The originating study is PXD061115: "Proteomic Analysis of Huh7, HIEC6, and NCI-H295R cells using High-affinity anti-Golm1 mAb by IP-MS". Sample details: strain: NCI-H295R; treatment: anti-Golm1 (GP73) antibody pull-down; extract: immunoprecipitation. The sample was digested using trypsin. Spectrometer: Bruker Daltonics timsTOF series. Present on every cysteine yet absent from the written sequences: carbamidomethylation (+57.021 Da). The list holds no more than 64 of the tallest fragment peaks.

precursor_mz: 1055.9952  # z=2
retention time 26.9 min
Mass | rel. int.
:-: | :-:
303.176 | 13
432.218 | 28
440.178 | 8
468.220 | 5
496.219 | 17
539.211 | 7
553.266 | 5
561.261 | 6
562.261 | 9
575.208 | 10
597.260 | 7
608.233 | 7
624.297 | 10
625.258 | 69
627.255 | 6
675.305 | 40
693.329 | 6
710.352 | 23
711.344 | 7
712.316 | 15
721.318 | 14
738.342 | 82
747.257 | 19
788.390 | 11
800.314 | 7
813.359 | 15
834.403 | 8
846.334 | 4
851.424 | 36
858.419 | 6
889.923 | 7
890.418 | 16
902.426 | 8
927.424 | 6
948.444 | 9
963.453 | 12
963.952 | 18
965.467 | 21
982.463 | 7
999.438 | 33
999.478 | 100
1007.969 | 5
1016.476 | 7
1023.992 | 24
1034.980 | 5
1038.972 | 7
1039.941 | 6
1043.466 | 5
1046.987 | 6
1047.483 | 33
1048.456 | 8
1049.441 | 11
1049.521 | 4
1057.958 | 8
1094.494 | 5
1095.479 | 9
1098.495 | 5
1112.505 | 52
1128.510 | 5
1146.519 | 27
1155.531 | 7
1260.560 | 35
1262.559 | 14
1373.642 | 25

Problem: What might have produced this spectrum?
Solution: NAFYEILNM(+15.99)PNLNEEQR - confident

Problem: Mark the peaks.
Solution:
y2: 303.176
y3: 432.218
int(FYE): 440.178
a4: 468.220
b4: 496.219
int(FYEI): 553.266
y4: 561.261
a5: 597.260
b5-NH3: 608.233
b5: 625.258
y5: 675.305
a6: 710.352
b6-NH3: 721.318
b6: 738.342
y6: 788.390
b7-NH3: 834.403
b7: 851.424
y14^2+: 889.923
y7: 902.426
b8-NH3: 948.444
y15^2+: 963.453
y15^2+ isotope: 963.952
b8: 965.467
y8-NH3: 982.463
y8: 999.478
precursor-CH4SO^2+: 1023.992
precursor-H2O^2+: 1046.987
precursor-NH3^2+: 1047.483
b9-H2O: 1094.494
b9-NH3: 1095.479
b9: 1112.505
y9-H2O: 1128.510
y9: 1146.519
y10: 1260.560
y11: 1373.642

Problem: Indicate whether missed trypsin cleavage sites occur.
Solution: None.

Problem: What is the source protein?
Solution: Immunoglobulin G-binding protein A (spa, P38507, Staphylococcus aureus), residues 164 to 180.

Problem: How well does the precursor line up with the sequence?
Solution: Taking 1055.9968 as the calculated m/z, the error equals -1.5 ppm.

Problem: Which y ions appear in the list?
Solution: y2, y3, y4, y5, y6, y7, y8, y9, y10, y11, y14 and y15.